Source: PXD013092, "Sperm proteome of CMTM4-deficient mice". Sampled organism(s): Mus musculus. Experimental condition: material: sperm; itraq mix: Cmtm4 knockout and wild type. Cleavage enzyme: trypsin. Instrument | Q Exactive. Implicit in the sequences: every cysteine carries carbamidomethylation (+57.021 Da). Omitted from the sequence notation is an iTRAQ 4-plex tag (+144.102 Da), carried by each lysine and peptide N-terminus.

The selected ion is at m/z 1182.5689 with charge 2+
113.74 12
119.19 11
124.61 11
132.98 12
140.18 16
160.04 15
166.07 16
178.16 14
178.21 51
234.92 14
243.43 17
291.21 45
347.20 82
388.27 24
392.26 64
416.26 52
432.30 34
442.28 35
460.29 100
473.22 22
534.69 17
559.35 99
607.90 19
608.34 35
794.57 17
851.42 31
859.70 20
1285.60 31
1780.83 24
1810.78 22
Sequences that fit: {"TTIVICCSPSSYNESETK": 0.90}
Formula: C93[13C]6H162N24[15N]2O36S2
Mass error: +0.2 ppm
Matched intensity: 58%
Bonds covered: 8 of 17
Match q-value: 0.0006
From protein: Kinesin-1 heavy chain (Kif5b, Q61768)
Protein positions: 296-313
Protein's organism: Mus musculus
Order not fixed by the main ion series: T1-T2, I5-S8, P9-Y12, N13-E14, S15-E16
Fragment matches: 291.21 y1, 347.20 b2, 392.26 y2, 432.30 a3, 442.28 b3-18, 460.29 b3, 559.35 b4, 608.34 y4, 851.42 y6, 1285.60 y10